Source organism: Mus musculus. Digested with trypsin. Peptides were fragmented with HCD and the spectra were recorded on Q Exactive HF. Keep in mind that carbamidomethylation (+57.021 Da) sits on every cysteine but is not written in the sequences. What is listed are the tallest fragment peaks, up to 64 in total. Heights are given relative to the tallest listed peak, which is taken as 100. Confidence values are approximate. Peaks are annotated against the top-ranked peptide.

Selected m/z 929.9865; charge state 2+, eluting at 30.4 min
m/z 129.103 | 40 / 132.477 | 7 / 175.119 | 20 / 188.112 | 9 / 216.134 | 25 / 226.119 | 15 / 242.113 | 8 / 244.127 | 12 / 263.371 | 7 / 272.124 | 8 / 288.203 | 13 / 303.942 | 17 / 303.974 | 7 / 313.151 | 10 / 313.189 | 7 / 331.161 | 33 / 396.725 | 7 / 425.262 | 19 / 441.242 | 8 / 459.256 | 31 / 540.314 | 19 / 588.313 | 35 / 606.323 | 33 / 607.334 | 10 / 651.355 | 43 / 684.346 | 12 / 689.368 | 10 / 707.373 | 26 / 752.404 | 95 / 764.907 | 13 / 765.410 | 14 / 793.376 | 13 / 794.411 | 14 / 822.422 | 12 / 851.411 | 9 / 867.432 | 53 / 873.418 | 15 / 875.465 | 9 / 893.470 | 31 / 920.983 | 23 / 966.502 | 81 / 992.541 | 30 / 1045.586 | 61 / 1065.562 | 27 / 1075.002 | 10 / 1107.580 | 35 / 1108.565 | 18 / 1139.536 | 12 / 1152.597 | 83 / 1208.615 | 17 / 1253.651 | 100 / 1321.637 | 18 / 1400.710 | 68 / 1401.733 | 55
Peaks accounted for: 175.119 y1 +R, 288.203 y2 +L, 425.262 y3 +H, 651.355 y5 +PE, 752.404 y6 +T, 867.432 y7 +D, 966.502 y8 +V, 1065.562 y9 +V, 1152.597 y10 +S, 1253.651 y11 +T, 1400.710 y12 +F, 764.907 y13^2+ +K, 822.422 y14^2+ +D, 216.134 b2 +SK, 331.161 b3 +D, 459.256 b4 +K, 606.323 b5 +F, 707.373 b6 +T, 794.411 b7 +S, 893.470 b8 +V, 992.541 b9 +V, 1208.615 b11 +DT, 313.151 b3-H2O, 441.242 b4-H2O, 588.313 b5-H2O, 689.368 b6-H2O, 875.465 b8-H2O, 920.983 prec-H2O^2+, 244.127 internal KD, 765.410 y13^2+ 13C
Shortlist:
- SKDKFTSVVDTPEHLR (0.99)
Mods: none | Theoretical neutral mass: 1857.9585 Da | Precursor mass error: -0.0 ppm | Cleavages seen: 13 of 15 | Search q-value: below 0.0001 | Protein: Nebulin (Neb, A0A571BF58) | Protein positions: 6207-6222 | Observed mass: 1857.958 Da